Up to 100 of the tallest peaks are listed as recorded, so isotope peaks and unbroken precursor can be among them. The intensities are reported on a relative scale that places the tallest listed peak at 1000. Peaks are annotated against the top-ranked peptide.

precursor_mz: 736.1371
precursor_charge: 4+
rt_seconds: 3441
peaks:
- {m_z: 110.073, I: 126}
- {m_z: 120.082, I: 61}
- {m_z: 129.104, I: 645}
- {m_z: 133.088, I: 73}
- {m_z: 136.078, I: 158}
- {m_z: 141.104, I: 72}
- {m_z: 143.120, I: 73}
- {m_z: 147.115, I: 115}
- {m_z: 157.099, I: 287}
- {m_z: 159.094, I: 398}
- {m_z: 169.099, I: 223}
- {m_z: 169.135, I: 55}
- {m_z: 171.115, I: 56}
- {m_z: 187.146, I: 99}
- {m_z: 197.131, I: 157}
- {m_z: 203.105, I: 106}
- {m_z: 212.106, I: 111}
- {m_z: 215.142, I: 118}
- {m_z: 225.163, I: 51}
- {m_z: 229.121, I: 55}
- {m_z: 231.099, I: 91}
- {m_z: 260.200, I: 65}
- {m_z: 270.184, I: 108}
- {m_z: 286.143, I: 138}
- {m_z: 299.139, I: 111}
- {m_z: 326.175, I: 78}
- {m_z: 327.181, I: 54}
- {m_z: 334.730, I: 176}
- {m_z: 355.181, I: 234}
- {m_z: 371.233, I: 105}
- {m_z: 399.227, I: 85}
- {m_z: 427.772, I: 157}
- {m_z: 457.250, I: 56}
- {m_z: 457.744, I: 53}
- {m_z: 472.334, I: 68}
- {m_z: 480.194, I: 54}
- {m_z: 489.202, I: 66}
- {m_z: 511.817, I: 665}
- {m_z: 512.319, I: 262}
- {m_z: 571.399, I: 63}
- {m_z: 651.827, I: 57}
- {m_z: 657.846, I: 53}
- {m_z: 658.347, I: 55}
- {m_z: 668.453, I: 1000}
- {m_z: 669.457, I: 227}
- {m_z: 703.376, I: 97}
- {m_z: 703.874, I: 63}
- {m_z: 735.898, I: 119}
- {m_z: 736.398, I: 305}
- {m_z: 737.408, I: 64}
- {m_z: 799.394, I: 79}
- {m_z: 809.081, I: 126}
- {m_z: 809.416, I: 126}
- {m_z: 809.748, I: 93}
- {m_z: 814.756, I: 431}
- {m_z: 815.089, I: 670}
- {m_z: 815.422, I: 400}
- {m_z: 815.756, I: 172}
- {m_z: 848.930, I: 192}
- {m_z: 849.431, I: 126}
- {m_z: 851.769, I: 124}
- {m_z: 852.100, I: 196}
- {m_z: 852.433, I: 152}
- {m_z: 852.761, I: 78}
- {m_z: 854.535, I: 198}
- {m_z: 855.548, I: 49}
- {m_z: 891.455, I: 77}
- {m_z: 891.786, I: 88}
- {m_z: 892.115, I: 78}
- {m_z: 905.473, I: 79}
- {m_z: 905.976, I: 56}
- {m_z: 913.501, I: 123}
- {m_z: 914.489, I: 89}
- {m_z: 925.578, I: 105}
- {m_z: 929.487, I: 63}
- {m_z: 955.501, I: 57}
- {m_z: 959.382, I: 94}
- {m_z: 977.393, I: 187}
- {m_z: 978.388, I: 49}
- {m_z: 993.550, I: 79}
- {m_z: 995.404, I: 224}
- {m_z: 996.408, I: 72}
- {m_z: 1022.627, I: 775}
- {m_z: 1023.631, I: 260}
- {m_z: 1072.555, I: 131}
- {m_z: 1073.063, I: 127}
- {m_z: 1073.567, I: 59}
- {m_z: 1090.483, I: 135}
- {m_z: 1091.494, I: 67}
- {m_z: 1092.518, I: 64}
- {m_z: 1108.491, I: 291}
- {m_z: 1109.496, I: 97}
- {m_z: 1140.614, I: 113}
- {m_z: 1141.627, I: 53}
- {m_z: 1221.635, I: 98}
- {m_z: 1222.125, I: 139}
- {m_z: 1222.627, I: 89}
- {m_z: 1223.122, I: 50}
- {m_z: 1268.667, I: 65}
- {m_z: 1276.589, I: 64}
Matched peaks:
mz,ion
110.073,immonium H
120.082,immonium F
129.104,a2
136.078,immonium Y
147.115,y1
157.099,b2
260.200,y2
270.184,b3
299.139,internal PNS
371.233,b4
703.376,y11++
703.874,y11++ 13C
814.756,y20+++
815.089,y20+++ 13C
815.422,y20+++ 13C2
815.756,y20+++ 13C3
891.455,y22+++
891.786,y22+++ 13C
892.115,y22+++ 13C2
955.501,y15++
993.550,y8
1072.555,y17++
1073.063,y17++ 13C
1073.567,y17++ 13C2
1140.614,y9
1141.627,y9 13C
1221.635,y20++
1268.667,y10
Sequence: GVLTEPNSPHYDLIHQFNTLQNYIK - 99%
Elemental formula: C134H201N35O40; Calculated mass: 2940.4770 Da; Explained intensity: 31%; Cleavages seen: 12 of 24; Neutral mass: 2940.519 Da; Residues whose order the peaks leave open: G1-V2, P6-S8, P9-H10, Y11-I14, N18-Y23

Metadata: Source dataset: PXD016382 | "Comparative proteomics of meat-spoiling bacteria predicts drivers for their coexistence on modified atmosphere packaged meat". Sample conditions: material: bacterial cells; medium: meat simulation medium; time: exponential growth phase. The digesting enzyme was trypsin. Acquisition details: instrument Q Exactive HF-X, fragmentation HCD.